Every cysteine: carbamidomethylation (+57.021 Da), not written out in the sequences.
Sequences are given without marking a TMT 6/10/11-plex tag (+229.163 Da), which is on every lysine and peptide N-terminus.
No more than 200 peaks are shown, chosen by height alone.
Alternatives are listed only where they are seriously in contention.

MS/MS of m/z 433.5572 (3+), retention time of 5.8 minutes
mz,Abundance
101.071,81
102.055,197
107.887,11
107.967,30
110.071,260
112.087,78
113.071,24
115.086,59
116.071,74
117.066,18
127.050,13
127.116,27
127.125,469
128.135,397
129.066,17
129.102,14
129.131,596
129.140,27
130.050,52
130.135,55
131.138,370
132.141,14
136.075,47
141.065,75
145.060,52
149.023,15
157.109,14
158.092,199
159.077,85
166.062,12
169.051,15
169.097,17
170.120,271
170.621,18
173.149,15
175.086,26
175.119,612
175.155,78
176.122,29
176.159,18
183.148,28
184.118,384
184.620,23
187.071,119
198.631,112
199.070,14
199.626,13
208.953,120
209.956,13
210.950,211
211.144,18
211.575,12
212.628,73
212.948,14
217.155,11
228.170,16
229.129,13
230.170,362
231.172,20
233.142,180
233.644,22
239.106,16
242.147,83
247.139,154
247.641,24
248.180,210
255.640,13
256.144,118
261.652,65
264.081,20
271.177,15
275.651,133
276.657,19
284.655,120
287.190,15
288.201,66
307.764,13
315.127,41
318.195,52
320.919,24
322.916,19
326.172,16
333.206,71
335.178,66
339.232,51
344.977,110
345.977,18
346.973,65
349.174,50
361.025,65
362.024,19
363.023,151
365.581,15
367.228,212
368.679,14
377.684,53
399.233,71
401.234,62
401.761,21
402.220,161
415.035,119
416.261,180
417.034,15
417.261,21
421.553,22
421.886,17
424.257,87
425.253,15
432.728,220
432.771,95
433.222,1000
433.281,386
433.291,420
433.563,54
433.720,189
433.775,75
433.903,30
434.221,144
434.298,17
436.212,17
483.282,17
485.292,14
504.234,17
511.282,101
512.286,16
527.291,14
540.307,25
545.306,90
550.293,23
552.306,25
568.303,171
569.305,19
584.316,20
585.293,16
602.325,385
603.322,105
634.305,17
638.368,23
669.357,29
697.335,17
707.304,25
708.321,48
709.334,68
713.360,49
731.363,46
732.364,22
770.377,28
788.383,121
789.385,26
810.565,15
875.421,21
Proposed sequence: HGSGEGEQLR - almost certain
PTMs: only the fixed ones
Chemical formula: C50[13C]4H88N17[15N]O19
Theoretical neutral mass: 1297.6578 Da
Explained intensity: 53%
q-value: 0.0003
Protein's organism: Qipengyuania flava
Neutral mass: 1297.650 Da
Residues whose order the peaks leave open: none
Fragment matches: 101.07 -> imm. Q, 102.06 -> imm. E, 110.07 -> imm. H, 112.09 -> imm. R-NH3, 117.07 -> GS-CO internal, 127.05 -> GS-H2O internal, 127.13 -> reporter, 128.14 -> reporter, 129.13 -> reporter, 129.14 -> reporter, 130.14 -> reporter, 131.14 -> reporter, 132.14 -> reporter iso1, 145.06 -> GS internal, 157.11 -> y1-H2O+, 158.09 -> y1-NH3+, 159.08 -> GE-CO internal, 175.12 -> y1+, 176.12 -> y1+ iso1, 184.12 -> b1++, 184.62 -> b1++ iso1, 187.07 -> GE internal, 212.63 -> b2++, 230.17 -> tag ion, 231.17 -> tag ion iso1, 242.15 -> QL internal, 247.14 -> b3-H2O++, 247.64 -> b3-H2O++ iso1, 256.14 -> b3++, 271.18 -> y2-NH3+, 275.65 -> b4-H2O++, 284.66 -> b4++, 288.20 -> y2+, 315.13 -> GEQ internal, 339.23 -> a1+, 349.17 -> b5++, 367.23 -> b1+, 368.68 -> b6-H2O++, 377.68 -> b6++, 399.23 -> y3-NH3+, 416.26 -> y3+, 417.26 -> y3+ iso1, 483.28 -> a3+, 511.28 -> b3+, 512.29 -> b3+ iso1, 527.29 -> y4-H2O+, 540.31 -> a4+, 545.31 -> y4+, 550.29 -> b4-H2O+, 568.30 -> b4+, 569.31 -> b4+ iso1, 584.32 -> y5-H2O+, 585.29 -> y5-NH3+, 602.33 -> y5+, 697.34 -> b5+, 713.36 -> y6-H2O+, 731.36 -> y6+, 732.36 -> y6+ iso1, 770.38 -> y7-H2O+, 788.38 -> y7+, 789.39 -> y7+ iso1, 875.42 -> y8+

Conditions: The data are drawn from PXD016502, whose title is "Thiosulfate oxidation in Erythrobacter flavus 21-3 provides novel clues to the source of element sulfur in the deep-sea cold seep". The biological source of the sample is Qipengyuania flava. Digestion enzyme: trypsin. For these measurements the instrument was Q Exactive Plus and fragmentation was done by HCD.